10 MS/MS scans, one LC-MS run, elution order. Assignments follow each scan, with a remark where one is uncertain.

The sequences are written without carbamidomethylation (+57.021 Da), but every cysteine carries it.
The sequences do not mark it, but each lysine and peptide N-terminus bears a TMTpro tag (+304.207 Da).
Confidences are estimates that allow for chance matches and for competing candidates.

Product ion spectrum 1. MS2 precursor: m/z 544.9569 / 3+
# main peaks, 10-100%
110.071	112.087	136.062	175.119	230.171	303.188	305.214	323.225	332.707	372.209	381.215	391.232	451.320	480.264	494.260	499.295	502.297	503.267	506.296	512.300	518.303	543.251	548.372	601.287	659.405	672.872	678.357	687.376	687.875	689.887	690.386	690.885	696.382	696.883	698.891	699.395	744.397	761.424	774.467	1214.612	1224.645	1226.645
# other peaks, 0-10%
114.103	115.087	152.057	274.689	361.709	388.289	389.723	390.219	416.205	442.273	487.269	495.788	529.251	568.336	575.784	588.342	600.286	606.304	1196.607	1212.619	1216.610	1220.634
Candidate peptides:
1. GSRSS[Phospho]PEPK (highly likely)
2. GSRS[Phospho]SPEPK (less likely)
Peak identities, assuming the first: 451.32 is y1, 548.37 is y2, 274.69 is y2 2+, 774.47 is y4, 303.19 is b3 2+, 543.25 is b7 2+, 659.41 is y3-H2O, 588.34 is b3-NH3, 761.42 is b5-H3PO4, 381.22 is b5-H3PO4 2+, 494.26 is b7-H3PO4 2+, 512.30 is parent-H3PO4 3+, 112.09 is imm R-NH3, 305.21 is tag ion

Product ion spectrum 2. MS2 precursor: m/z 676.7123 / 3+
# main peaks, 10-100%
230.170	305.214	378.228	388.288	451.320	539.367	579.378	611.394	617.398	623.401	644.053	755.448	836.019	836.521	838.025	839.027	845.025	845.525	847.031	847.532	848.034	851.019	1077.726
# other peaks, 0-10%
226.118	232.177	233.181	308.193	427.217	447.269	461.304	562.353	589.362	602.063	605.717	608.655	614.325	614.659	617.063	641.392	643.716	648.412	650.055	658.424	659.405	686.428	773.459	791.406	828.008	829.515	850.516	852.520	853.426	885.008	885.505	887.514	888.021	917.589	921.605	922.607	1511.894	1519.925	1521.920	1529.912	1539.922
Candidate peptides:
1. GVS[Phospho]RS[Phospho]PPKK (almost certain)
Peak identities: 451.32 is y1, 1077.73 is y4, 539.37 is y4 2+, 461.30 is b2, 686.43 is b4-H3PO4, 853.43 is b5-H3PO4, 427.22 is b5-H3PO4 2+, 644.05 is parent-H3PO4 3+, 305.21 is tag ion

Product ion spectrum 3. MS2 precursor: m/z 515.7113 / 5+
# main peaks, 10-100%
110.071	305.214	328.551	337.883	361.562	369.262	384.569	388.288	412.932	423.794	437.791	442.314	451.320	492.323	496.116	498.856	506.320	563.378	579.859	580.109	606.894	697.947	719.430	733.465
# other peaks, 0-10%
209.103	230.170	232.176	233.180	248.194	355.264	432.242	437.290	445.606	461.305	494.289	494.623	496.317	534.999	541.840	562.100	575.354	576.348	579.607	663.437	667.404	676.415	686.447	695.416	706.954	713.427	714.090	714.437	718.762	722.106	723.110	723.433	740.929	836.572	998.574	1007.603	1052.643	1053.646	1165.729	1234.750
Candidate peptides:
1. KHHAS[Phospho]ISELKK (almost certain)
Peak identities: 451.32 is y1, 442.31 is y2 2+, 498.86 is y3 2+, 563.38 is y4 2+, 606.89 is y5 2+, 663.44 is y6 2+, 369.26 is b1 2+, 437.79 is b2 2+, 506.32 is b3 2+, 337.88 is b3 3+, 541.84 is b4 2+, 361.56 is b4 3+, 697.95 is y7-H3PO4 2+, 733.47 is y8-H3PO4 2+, 576.35 is b5-H3PO4 2+, 676.42 is b7-H3PO4 2+, 740.93 is b8-H3PO4 2+, 496.12 is parent-H3PO4 5+, 209.10 is int. HA, 110.07 is imm H, 305.21 is tag ion, 496.32 is parent-H3PO4 5+ isotope

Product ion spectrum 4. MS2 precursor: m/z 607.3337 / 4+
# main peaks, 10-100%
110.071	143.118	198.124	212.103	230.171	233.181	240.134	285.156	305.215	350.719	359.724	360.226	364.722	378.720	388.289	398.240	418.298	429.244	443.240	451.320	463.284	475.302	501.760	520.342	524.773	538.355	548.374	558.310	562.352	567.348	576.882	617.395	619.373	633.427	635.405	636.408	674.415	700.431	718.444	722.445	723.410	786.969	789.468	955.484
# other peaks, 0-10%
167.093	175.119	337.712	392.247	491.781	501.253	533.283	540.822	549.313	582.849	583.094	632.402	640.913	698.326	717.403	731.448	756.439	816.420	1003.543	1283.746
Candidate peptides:
1. SAVGHEYQSKLS[Phospho]K (highly likely)
2. SAVGHEYQS[Phospho]KLSK (less likely)
Peak identities, assuming the first: 451.32 is y1, 392.25 is b1, 463.28 is b2, 562.35 is b3, 619.37 is b4, 756.44 is b5, 378.72 is b5 2+, 443.24 is b6 2+, 524.77 is b7 2+, 520.34 is y2-H3PO4, 633.43 is y3-H3PO4, 576.88 is y5-H3PO4 2+, 640.91 is y6-H3PO4 2+, 722.45 is y7-H3PO4 2+, 786.97 is y8-H3PO4 2+, 582.85 is parent-H3PO4 4+, 110.07 is imm H, 305.22 is tag ion, 583.09 is parent-H3PO4 4+ isotope

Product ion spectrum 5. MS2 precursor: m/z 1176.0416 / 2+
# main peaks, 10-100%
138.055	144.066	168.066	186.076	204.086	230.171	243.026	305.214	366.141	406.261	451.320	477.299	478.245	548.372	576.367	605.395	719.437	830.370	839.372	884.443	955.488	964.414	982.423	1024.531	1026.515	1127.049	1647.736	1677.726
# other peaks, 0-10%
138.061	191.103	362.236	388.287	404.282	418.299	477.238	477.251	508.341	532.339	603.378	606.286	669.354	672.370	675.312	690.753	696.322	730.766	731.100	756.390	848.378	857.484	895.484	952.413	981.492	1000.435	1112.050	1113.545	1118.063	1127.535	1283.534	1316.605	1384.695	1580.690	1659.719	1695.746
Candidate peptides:
1. TAVPPLSEGDGYSS[Phospho]ENTSR (more likely than not)
2. TAVPPLS[Phospho]EGDGYSSENTSR (less likely)
3. TAVPPLSEGDGYS[Phospho]SENTSR (less likely)
Peak identities, assuming the first: 477.24 is y4, 606.29 is y5, 406.26 is b1, 477.30 is b2, 576.37 is b3, 675.31 is y6-H3PO4, 982.42 is y9-H3PO4, 1580.69 is y15-H3PO4, 1677.73 is y16-H3PO4, 839.37 is y16-H3PO4 2+, 964.41 is y18-H2O 2+, 548.37 is a3, 1127.05 is parent-H3PO4 2+, 305.21 is tag ion

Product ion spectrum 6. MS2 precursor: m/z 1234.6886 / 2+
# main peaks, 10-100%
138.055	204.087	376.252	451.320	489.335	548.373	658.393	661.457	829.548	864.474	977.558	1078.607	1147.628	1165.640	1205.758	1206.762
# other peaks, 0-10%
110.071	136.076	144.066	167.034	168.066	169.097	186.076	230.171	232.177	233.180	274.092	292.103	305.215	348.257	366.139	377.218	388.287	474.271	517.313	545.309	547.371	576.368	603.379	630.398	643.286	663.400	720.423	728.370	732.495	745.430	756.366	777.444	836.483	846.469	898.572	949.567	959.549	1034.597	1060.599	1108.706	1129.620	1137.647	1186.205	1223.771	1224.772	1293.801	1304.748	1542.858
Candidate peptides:
1. ALSSGGSITSPPLS[Phospho]PALPK (almost certain)
Peak identities: 451.32 is y1, 548.37 is y2, 661.46 is y3, 732.50 is y4, 829.55 is y5, 846.47 is y13 2+, 376.25 is b1, 489.34 is b2, 576.37 is b3, 663.40 is b4, 720.42 is b5, 777.44 is b6, 864.47 is b7, 977.56 is b8, 1078.61 is b9, 1165.64 is b10, 898.57 is y6-H3PO4, 1108.71 is y8-H3PO4, 1205.76 is y9-H3PO4, 603.38 is y9-H3PO4 2+, 959.55 is b8-H2O, 1060.60 is b9-H2O, 1147.63 is b10-H2O, 348.26 is a1, 836.48 is a7, 949.57 is a8, 1137.65 is a10, 169.10 is int. PA, 643.29 is int. PPLS[Phospho]PA, 305.22 is tag ion, 1206.76 is y9-H3PO4 isotope

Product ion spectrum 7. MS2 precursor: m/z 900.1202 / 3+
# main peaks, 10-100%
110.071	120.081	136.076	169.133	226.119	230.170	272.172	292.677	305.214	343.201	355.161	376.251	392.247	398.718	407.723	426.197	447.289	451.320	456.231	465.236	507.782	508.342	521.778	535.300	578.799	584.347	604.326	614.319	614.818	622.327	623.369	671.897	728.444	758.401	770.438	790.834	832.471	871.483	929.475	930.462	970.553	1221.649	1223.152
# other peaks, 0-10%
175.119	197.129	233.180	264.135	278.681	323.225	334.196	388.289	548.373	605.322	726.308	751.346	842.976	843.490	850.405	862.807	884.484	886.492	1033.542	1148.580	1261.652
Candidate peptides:
1. AAHTEDINACTLTTS[Phospho]PRLPVF (more likely than not)
2. AAHTEDINACTLTT[Phospho]SPRLPVF (less likely)
Peak identities, assuming the first: 728.44 is y6, 376.25 is b1, 447.29 is b2, 584.35 is b3, 292.68 is b3 2+, 343.20 is b4 2+, 407.72 is b5 2+, 465.24 is b6 2+, 521.78 is b7 2+, 578.80 is b8 2+, 614.32 is b9 2+, 334.20 is b4-H2O 2+, 398.72 is b5-H2O 2+, 456.23 is b6-H2O 2+, 110.07 is imm H, 120.08 is imm F, 305.21 is tag ion, 614.82 is b9 2+ isotope

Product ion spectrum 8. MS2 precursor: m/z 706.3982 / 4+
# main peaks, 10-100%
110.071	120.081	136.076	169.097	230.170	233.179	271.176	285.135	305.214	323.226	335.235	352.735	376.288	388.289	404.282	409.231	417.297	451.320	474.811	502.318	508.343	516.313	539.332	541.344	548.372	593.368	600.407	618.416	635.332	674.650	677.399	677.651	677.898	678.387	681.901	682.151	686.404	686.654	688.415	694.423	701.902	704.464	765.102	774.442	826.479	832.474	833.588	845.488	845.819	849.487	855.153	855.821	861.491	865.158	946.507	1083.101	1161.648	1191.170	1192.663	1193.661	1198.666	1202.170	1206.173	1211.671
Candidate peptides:
1. VHFEESS[Phospho]KLEDLLRK (about even)
2. VHFEES[Phospho]SKLEDLLRK (about even)
Peak identities, assuming the first: 451.32 is y1, 833.59 is y4, 417.30 is y4 2+, 474.81 is y5 2+, 539.33 is y6 2+, 404.28 is b1, 541.34 is b2, 271.18 is b2 2+, 688.42 is b3, 409.23 is b4 2+, 376.29 is a1, 681.90 is parent-H3PO4 4+, 110.07 is imm H, 120.08 is imm F, 305.21 is tag ion, 682.15 is parent-H3PO4 4+ isotope

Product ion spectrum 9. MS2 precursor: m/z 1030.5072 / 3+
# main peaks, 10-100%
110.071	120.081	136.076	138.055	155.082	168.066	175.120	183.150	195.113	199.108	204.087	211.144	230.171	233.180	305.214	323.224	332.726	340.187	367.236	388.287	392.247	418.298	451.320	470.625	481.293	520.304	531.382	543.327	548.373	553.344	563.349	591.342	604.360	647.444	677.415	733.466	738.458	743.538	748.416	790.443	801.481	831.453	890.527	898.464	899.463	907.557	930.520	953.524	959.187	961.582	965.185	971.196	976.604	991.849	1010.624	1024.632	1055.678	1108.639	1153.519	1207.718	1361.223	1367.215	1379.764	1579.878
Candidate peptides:
1. SQAPLESS[Phospho]LDSLGDVFLDS[Phospho]GRK (about even)
2. SQAPLES[Phospho]SLDSLGDVFLDS[Phospho]GRK (about even)
Peak identities, assuming the first: 451.32 is y1, 332.73 is y3 2+, 392.25 is b1, 520.30 is b2, 591.34 is b3, 801.48 is b5, 930.52 is b6, 733.47 is y4-H3PO4, 367.24 is y4-H3PO4 2+, 961.58 is y6-H3PO4, 481.29 is y6-H3PO4 2+, 1108.64 is y7-H3PO4, 1207.72 is y8-H3PO4, 604.36 is y8-H3PO4 2+, 1379.76 is y10-H3PO4, 1579.88 is y12-H3PO4, 790.44 is y12-H3PO4 2+, 563.35 is a3, 340.19 is int. PLE, 120.08 is imm F, 305.21 is tag ion

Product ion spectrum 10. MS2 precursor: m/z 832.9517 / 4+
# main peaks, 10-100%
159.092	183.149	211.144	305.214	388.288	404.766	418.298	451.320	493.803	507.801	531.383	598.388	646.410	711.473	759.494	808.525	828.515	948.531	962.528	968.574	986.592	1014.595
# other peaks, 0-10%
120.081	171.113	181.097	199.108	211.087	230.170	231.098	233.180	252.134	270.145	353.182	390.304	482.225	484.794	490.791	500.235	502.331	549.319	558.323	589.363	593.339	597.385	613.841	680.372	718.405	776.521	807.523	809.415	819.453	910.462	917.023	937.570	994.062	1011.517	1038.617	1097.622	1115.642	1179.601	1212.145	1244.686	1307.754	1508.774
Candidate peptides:
1. LLDLS[Phospho]WTESCKPTATEPLFK (almost certain)
Peak identities: 451.32 is y1, 598.39 is y2, 711.47 is y3, 808.53 is y4, 404.77 is y4 2+, 937.57 is y5, 1038.62 is y6, 1307.75 is y9, 994.06 is y12 2+, 418.30 is b1, 531.38 is b2, 646.41 is b3, 759.49 is b4, 1011.52 is b11 2+, 828.52 is b5-H3PO4, 1014.60 is b6-H3PO4, 1115.64 is b7-H3PO4, 1244.69 is b8-H3PO4, 962.53 is b11-H3PO4 2+, 1212.15 is b16-H3PO4 2+, 390.30 is a1, 171.11 is int. PT-CO, 181.10 is int. PT-H2O, 183.15 is int. PL-CO, 199.11 is int. PT, 211.14 is int. PL, 231.10 is int. TE, 252.13 is int. PTA-H2O, 270.15 is int. PTA, 500.24 is int. PTATE, 593.34 is int. CK, 680.37 is int. SCK, 809.42 is int. ESCK, 120.08 is imm F, 159.09 is imm W, 305.21 is tag ion

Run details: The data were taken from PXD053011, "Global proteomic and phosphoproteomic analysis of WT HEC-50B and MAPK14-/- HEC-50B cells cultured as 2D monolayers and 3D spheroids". The material is from Homo sapiens. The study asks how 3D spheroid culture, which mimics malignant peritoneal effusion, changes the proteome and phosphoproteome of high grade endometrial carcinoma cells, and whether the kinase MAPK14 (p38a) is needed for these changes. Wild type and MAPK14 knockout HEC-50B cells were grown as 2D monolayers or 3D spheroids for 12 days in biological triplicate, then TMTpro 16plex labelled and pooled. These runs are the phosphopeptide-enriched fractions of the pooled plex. Enzyme used for proteolysis: trypsin. The instrument was Orbitrap Exploris 480, and the fragmentation method was HCD.